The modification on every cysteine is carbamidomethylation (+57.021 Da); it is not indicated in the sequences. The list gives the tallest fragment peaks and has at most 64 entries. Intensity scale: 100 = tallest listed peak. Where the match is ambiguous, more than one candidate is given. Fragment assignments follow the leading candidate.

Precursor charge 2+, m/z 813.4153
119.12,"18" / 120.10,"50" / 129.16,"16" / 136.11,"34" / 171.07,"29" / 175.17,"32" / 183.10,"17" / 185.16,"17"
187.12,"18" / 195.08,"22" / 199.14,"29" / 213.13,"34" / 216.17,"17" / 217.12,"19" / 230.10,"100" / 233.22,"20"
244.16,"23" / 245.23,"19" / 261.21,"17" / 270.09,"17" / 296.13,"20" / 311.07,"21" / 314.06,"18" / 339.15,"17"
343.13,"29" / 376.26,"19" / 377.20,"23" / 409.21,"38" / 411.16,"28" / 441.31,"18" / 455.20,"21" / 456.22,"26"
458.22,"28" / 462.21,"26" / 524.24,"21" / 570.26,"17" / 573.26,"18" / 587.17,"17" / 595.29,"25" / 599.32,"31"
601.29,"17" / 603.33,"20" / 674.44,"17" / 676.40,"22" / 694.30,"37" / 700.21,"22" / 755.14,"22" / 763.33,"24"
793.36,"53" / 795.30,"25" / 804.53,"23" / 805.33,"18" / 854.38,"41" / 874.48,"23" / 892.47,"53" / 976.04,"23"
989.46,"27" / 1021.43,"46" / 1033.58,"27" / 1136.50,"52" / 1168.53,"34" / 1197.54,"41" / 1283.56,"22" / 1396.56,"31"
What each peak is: [(175.17, "y1 +R"), (409.21, "y3 +AY"), (524.24, "y4 +D"), (595.29, "y5 +A"), (694.30, "y6 +V"), (793.36, "y7 +V"), (892.47, "y8 +V"), (1021.43, "y9 +E"), (1168.53, "y10 +F"), (1283.56, "y11 +D"), (1396.56, "y12 +L"), (230.10, "b2 +TQ"), (343.13, "b3 +L"), (458.22, "b4 +D"), (874.48, "y8-H2O"), (213.13, "b2-NH3"), (587.17, "b5-H2O"), (804.53, "parent-H2O++"), (120.10, "Imm-F"), (136.11, "Imm-Y")]
Candidate sequences:
1) TQLDFEVVVADAYR (secure, 99%)
Intensity explained: 42% | Source protein: Putative tail sheath protein (SPN3US_0256, G5DEZ9) | Residues: 269-282 | Neutral mass: 1624.816 Da

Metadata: The sample derives from Salmonella phage SPN3US. Experimental condition: material: cells; medium: M9CA medium with glucose. Digestion enzyme: trypsin. Instrument | Orbitrap Fusion Lumos. Fragment masses are of low resolution, good to about 0.5 m/z.